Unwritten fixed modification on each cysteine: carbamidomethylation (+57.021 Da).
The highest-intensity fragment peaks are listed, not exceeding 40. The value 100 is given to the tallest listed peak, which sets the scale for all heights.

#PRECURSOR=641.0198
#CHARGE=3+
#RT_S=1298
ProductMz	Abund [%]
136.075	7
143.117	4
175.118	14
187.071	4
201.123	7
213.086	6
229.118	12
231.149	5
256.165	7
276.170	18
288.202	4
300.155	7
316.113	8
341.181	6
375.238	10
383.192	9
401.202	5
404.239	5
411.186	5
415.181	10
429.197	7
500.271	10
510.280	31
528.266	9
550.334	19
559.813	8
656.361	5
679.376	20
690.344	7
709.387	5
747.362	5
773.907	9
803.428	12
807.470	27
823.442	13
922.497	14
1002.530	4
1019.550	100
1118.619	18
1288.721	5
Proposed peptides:
1. FKVEEGIVPDKEYVLR [0.99]
Modifications: none
Chemical formula: C89H141N21O26
Calculated mass: 1920.0357 Da
Error: +1.0 ppm
Share of listed intensity explained: 87%
Bonds covered: 13 of 15
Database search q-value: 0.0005
Protein: Titin (Ttn, A2ASS6)
Position in protein: 16133-16148
Species: Mus musculus
Observed mass: 1920.038 Da
Residues the ladder does not order: F1-K2, Y13-V14
Annotation:
mz,ion
136.075,imm. Y
175.118,y1
187.071,int(EG)
201.123,int(VE-CO)
213.086,int(PD)
229.118,int(VE)
276.170,b2
288.202,y2
300.155,int(EGI)
316.113,int(EEG)
341.181,int(PDK)
375.238,b3
404.239,y6²⁺
415.181,int(VEEG)
429.197,int(EEGI)
510.280,y8²⁺
550.334,y4
559.813,y9²⁺
679.376,y5
690.344,b6
709.387,y12²⁺
773.907,y13²⁺
803.428,b7
807.470,y6
823.442,y14²⁺
922.497,y7
1002.530,y8-NH3
1019.550,y8
1118.619,y9
1288.721,y11

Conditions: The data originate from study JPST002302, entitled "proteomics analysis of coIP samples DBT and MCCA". Taxonomy: Mus musculus. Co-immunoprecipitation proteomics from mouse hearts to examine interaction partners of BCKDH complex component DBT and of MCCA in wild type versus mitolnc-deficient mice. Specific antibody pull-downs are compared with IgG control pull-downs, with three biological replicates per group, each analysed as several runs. Recorded for this sample: treatment: anti-MCCA antibody pull-down. Proteolysis was carried out with trypsin. MS instrument: Q Exactive | fragmentation: HCD.